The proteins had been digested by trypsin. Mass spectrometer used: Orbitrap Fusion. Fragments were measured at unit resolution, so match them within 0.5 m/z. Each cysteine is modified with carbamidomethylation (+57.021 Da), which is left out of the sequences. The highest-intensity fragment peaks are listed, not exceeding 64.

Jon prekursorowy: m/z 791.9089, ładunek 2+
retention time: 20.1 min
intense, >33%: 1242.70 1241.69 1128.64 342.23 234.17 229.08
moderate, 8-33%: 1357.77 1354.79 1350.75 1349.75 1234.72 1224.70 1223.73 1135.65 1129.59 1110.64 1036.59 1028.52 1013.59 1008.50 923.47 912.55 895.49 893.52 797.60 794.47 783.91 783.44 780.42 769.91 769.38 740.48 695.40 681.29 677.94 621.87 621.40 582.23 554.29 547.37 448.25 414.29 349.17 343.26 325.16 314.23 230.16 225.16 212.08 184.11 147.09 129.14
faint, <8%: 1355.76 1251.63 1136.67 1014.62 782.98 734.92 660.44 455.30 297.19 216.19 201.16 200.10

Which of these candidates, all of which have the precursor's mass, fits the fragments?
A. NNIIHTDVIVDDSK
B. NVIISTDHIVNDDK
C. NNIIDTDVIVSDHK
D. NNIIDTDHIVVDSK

NNIIDTDHIVVDSK, option D. b and y ions matched: 14 for A, 2 for B, 13 for C and 23 for D.

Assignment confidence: very strong
Interpreted peaks:
129.14: y1-H2O
147.09: y1
201.16: a2
212.08: b2-NH3
216.19: y2-H2O
229.08: b2
234.17: y2
314.23: a3
325.16: b3-NH3
342.23: b3
349.17: y3
448.25: y4
455.30: b4
547.37: y5
621.40: y11(2+)
660.44: y6
677.94: y12(2+)
734.92: y13(2+)
769.38: b7-NH3
782.98: prec-H2O(2+)
797.60: y7
895.49: y8-NH3 or a8
912.55: y8
923.47: b8
1013.59: y9
1014.62: y9 isotope
1036.59: b9
1110.64: y10-H2O
1128.64: y10
1129.59: y10 isotope
1135.65: b10
1136.67: b10 isotope
1223.73: y11-H2O
1234.72: b11
1241.69: y11
1242.70: y11 isotope
1349.75: b12
1350.75: b12 isotope
1354.79: y12
1355.76: y12 isotope